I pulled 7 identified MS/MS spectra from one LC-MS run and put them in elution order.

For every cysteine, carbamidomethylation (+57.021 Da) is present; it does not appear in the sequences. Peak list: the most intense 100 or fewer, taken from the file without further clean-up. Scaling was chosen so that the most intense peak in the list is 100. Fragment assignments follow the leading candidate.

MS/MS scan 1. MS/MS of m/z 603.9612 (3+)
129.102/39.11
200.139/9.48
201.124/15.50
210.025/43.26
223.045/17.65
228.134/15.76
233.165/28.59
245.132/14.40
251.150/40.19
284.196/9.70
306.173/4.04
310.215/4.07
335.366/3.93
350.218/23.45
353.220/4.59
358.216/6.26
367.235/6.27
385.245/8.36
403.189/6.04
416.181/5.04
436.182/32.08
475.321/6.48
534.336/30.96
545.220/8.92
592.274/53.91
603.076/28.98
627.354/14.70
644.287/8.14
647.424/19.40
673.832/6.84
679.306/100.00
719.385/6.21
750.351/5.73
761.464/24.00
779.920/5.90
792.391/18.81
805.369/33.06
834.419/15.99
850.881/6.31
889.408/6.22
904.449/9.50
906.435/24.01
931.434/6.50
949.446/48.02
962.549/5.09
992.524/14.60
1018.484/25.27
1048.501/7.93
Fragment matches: y6 = 679.306 | y5 = 592.274 | y1-18 = 129.102 | b7 = 805.369 | y3 = 436.182 | a2 = 233.165 | b9 = 1018.484 | y8 = 906.435 | y7 = 792.391 | b8 = 904.449 | y8-17 = 889.408 | b7^2+ = 403.189
Interpretation: FLKDGDEVNLSGVCEK (confidence 90%)
Modified residues: only the fixed ones
Chemical formula: C77H124N20O28S
Calculated mass: 1808.8615 Da
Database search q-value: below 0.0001
Order not fixed by the main ion series: F1-E7, G12-V13, C14-K16

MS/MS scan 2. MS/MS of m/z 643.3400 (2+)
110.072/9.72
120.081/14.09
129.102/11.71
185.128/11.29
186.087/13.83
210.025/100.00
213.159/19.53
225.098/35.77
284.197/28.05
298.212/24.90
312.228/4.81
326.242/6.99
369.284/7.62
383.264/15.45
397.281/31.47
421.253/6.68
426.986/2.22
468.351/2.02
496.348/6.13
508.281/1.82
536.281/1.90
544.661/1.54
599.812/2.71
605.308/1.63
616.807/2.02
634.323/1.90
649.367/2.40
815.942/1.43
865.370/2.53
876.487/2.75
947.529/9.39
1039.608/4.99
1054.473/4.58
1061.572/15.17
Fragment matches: b2 = 225.098 | y9 = 1061.572 | Imm-F = 120.081 | Imm-H = 110.072 | y8 = 947.529 | y3 = 421.253 | y7 = 876.487 | y10^2+ = 599.812 | y5 = 649.367 | parent-18^2+ = 634.323 | y4 = 536.281
Interpretation: SHNANILDFVR (confidence 99%)
Modified residues: none
Chemical formula: C56H88N18O17
Calculated mass: 1284.6575 Da
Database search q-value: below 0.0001
Order not fixed by the main ion series: N5-I6, F9-R11

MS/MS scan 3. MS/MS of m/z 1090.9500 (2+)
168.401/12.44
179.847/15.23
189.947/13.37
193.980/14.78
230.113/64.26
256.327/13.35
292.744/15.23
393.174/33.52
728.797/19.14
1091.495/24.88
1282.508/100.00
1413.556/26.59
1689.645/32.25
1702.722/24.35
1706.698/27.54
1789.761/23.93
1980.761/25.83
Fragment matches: y12 = 1282.508 | b2 = 230.113 | b3 = 393.174 | y15 = 1689.645 | y13 = 1413.556
Interpretation: TQYVFEMGMTCNGCANAAR (confidence 90%)
Modified residues: only the fixed ones
Chemical formula: C88H137N27O30S4
Calculated mass: 2179.8908 Da
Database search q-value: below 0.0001
Order not fixed by the main ion series: T1-Q2, F5-E6, G8-R19

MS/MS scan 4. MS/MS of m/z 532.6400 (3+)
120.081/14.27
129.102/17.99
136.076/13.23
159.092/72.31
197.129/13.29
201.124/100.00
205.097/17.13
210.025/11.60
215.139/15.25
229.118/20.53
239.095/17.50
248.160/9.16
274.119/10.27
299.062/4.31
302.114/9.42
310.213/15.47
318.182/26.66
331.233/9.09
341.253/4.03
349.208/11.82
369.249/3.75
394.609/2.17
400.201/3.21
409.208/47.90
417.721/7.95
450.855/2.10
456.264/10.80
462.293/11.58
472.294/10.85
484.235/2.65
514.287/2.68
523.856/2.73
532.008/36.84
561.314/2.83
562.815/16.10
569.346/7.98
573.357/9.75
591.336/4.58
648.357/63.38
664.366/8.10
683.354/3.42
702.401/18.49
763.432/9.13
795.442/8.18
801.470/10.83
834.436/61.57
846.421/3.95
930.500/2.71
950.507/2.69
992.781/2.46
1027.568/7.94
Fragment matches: y2-17 = 201.124 | y6 = 702.401 | y1-18 = 129.102 | y10^2+ = 562.815 | int(VLP) = 310.213 | b4 = 472.294 | y7 = 801.470 | y5 = 573.357 | y3 = 331.233 | b7 = 795.442 | b5 = 569.346 | y9 = 1027.568 | int(KVL) = 341.253 | y9^2+ = 514.287
Interpretation: MKVLPPEVEEILAK (confidence 99%)
Modified residues: none
Chemical formula: C73H126N16O21S
Calculated mass: 1594.9004 Da
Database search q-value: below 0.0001
Order not fixed by the main ion series: M1-L4, P6-E7, E10-I11, L12-K14
Another precursor seems to contribute: DLWGELTTK (2+, m/z 531.78): b2 = 229.118 | y2 = 248.160 | y3 = 349.208 | y4 = 462.293 | y5 = 591.336 | y6 = 648.357 | y7 = 834.436

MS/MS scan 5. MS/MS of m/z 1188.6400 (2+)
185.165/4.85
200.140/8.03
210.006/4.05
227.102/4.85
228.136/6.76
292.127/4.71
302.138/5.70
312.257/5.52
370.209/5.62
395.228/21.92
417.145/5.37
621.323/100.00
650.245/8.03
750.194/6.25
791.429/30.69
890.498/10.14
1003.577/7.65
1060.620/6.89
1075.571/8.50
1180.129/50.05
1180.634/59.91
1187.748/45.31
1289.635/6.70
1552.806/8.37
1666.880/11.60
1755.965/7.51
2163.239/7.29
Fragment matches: y5 = 621.323 | parent-17^2+ isotope = 1180.634 | parent-17^2+ = 1180.129 | y7 = 791.429 | y3 = 395.228 | y15 = 1666.880 | y8 = 890.498 | a2 = 200.140 | y9 = 1003.577 | b17 = 1755.965 | y10 = 1060.620 | b2 = 228.136 | int(IAAN) = 370.209 | int(PE) = 227.102 | int(YAG) = 292.127
Interpretation: QVIAANLDKEYAGIVGLPEFTK (confidence 90%)
Modified residues: none
Chemical formula: C109H174N26O33
Calculated mass: 2375.2737 Da
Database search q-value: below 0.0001
Order not fixed by the main ion series: Q1-V2, I3-L7, D8-A12, G16-L17, P18-E19, F20-K22

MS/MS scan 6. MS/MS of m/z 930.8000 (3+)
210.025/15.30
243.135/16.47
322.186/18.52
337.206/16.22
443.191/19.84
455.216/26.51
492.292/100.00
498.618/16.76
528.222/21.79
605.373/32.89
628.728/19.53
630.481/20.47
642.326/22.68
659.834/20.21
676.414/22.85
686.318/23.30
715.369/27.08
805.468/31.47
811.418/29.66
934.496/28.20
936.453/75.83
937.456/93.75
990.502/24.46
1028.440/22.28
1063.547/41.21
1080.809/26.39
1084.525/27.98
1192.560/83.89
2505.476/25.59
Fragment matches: y4 = 492.292 | y9 = 1063.547 | y5 = 605.373 | b8 = 811.418 | y8 = 934.496 | int(PVEELF) = 715.369 | int(PVEE) = 455.216 | y6 = 676.414 | y2 = 322.186
Interpretation: SGVPVEELFPTAEEIEEEEAIGLFR (confidence 90%)
Modified residues: none
Chemical formula: C125H192N28O44
Calculated mass: 2789.3647 Da
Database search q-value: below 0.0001
Order not fixed by the main ion series: S1-L8, F9-E16, G22-L23, F24-R25

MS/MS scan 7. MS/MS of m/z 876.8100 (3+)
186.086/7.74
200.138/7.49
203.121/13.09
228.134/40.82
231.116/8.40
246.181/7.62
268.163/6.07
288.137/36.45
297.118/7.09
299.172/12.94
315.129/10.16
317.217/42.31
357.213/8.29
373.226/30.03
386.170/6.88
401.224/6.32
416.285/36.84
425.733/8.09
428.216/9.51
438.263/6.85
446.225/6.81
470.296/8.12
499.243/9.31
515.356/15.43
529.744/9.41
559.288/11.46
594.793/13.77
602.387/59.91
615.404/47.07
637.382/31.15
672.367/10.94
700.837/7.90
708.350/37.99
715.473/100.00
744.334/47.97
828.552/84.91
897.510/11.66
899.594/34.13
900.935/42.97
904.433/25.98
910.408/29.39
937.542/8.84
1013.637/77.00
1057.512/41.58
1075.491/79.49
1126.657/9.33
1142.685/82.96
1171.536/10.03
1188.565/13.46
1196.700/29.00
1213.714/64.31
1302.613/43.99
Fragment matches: y7 = 715.473 | y8 = 828.552 | y11 = 1142.685 | b10 = 1075.491 | y10 = 1013.637 | y12 = 1213.714 | y6 = 602.387 | b7 = 744.334 | b12 = 1302.613 | y3 = 317.217 | int(IN) = 228.134 | y4 = 416.285 | b3 = 288.137 | y9 = 899.594 | a4 = 373.226 | b9-18 = 910.408 | y12-17 = 1196.700 | y5 = 515.356 | b11 = 1188.565 | a2 = 203.121 | int(NLA) = 299.172 | int(PSFLN) = 559.288 | int(PSFLNL) = 672.367 | int(AEN) = 315.129 | b11-17 = 1171.536 | int(NLAE) = 428.216 | b2 = 231.116 | int(SVVA) = 357.213 | int(NA) = 186.086 | y2 = 246.181 | int(IN-28) = 200.138 | int(AEN-18) = 297.118 | int(AENA) = 386.170 | b4 = 401.224
Interpretation: VMGINNDPSFLNLAENAIISVVAVK (confidence 99%)
Modified residues: none
Chemical formula: C117H194N30O36S
Calculated mass: 2627.3993 Da
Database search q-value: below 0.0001
Order not fixed by the main ion series: V1-M2, N5-D7, P8-F10, V24-K25

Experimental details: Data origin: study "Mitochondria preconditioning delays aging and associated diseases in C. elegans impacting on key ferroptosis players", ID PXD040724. The sample material stems from Caenorhabditis elegans. Sample conditions: material: whole worms; extract: tryptic digest of worm lysate. Digest: trypsin. Instrument: Q Exactive.